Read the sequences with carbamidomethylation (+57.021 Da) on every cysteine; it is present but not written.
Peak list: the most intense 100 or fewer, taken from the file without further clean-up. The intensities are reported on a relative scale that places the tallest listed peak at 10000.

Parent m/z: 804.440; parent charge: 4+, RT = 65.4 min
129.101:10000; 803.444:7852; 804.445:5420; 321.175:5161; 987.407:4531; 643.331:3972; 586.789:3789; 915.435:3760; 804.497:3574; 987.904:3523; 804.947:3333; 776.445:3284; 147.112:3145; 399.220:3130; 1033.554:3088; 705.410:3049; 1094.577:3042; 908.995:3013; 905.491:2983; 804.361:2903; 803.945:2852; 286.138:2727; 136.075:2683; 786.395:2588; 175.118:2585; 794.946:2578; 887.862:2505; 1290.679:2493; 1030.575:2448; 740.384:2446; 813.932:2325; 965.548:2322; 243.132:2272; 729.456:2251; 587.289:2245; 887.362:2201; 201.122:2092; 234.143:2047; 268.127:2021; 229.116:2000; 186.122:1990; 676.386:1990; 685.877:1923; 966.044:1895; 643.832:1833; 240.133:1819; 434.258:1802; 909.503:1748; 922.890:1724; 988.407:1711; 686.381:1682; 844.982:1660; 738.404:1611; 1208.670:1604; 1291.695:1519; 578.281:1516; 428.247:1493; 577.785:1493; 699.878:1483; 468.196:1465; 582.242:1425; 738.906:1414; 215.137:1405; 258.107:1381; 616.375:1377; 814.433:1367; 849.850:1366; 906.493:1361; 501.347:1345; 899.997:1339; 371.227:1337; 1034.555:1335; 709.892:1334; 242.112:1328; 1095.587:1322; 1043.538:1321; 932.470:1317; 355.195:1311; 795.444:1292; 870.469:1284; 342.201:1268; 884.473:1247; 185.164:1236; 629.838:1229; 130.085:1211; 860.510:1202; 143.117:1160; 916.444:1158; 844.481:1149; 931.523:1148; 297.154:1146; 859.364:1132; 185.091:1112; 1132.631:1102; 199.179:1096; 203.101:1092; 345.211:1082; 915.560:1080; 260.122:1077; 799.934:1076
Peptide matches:
- KGELTQEEKELLEVIGKGTVQEAGTLLSSK	0.99
Modifications: none
Elemental formula: C139H240N36O50
Calculated monoisotopic mass: 3213.7344 Da
Protein: Ankyrin repeat and MYND domain-containing protein 2 (ANKMY2, Q8IV38)
Protein's organism: Homo sapiens
Fragment annotation: 129.101 -> y1-H2O | 130.085 -> y1-NH3 | 147.112 -> y1 | 186.122 -> b2 | 201.122 -> internal TV | 215.137 -> internal LT | 229.116 -> internal EV | 234.143 -> y2 | 243.132 -> internal EL | 258.107 -> internal QE | 297.154 -> b3-H2O | 321.175 -> y3 | 342.201 -> internal LEV | 371.227 -> internal KEL | 399.220 -> internal EVIG | 428.247 -> b4 | 434.258 -> y4 | 577.785 -> b10-H2O++ | 578.281 -> b10-NH3++ | 586.789 -> b10++ | 587.289 -> b10++ iso1 | 643.331 -> b11++ | 643.832 -> b11++ iso1 | 699.878 -> b12++ | 705.410 -> y7 | 709.892 -> y14++ | 738.404 -> y15++ | 738.906 -> y15++ iso1 | 776.445 -> y8 | 786.395 -> b7 | 794.946 -> y16++ | 795.444 -> y16++ iso1 | 799.934 -> precursor-H2O++++ | 813.932 -> b14++ | 814.433 -> b14++ iso1 | 844.481 -> y17++ | 844.982 -> y17++ iso1 | 870.469 -> b15++ | 899.997 -> y18-H2O++ | 905.491 -> y9 | 906.493 -> y9 iso1 | 908.995 -> y18++ | 909.503 -> y18++ iso1 | 915.435 -> b8 | 916.444 -> b8 iso1 | 965.548 -> y19++ | 966.044 -> y19++ iso1 | 1033.554 -> y10 | 1034.555 -> y10 iso1 | 1043.538 -> b9 | 1290.679 -> y13

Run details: The sample was sourced from Homo sapiens. Experimental condition: clinical group: histologically normal; time: fetal; material: heart; extract: basic reversed-phase peptide fractionation; method: basic reversed-phase fractionation, LTQ Orbitrap Elite; fraction: 13. Enzyme: trypsin. Ion dissociation was performed by HCD.